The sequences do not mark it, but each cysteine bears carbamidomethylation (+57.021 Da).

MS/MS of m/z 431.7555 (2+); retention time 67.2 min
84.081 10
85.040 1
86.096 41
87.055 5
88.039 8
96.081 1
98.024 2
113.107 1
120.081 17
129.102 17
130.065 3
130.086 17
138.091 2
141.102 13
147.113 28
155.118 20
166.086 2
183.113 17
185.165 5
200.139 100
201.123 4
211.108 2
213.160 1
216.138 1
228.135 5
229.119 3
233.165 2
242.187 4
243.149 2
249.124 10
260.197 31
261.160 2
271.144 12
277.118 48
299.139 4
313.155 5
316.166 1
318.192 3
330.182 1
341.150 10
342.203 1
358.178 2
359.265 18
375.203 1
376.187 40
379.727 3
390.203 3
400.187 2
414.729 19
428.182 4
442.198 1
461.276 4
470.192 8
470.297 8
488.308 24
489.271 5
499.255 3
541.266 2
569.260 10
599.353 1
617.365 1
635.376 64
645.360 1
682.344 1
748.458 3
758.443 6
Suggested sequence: NIFEVIK [99%]
Modifications: none
Molecular formula: C41H67N9O11
Theoretical neutral mass: 861.4960 Da
Backbone bonds with an ion: 6 of 6
From protein: Mitochondrial adenine nucleotide transporter BTL3 (KIW84_054018, A0A9D4WUH5)
Position in protein: 166-172
Taxon: Pisum sativum
Residues whose order the peaks leave open: none
Peak labels: Imm-K-17 = 84.081, Imm-L/I = 86.096, a1 = 87.055, Imm-F = 120.081, y1-18 = 129.102, y1-17 = 130.086, y1 = 147.113, internal VI-28 = 185.165, a2 = 200.139, internal EV-28 = 201.123, b2-17 = 211.108, internal VI = 213.160, b2 = 228.135, internal EV = 229.119, internal IF-28 = 233.165, y2-18 = 242.187, internal FE-28 = 249.124, y2 = 260.197, internal IF = 261.160, internal FE = 277.118, y5^2+ = 318.192, internal EVI = 342.203, b3-17 = 358.178, y3 = 359.265, b3 = 375.203, internal FEV = 376.187, internal IFE = 390.203, y4-18 = 470.297, y4 = 488.308, internal IFEV = 489.271, y5-18 = 617.365, y5 = 635.376, y6 = 748.458

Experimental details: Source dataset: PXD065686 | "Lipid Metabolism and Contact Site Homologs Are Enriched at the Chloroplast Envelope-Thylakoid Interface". The sample originates from Lathyrus oleraceus. Peptides were produced with trypsin as the protease. Recorded on Orbitrap Eclipse.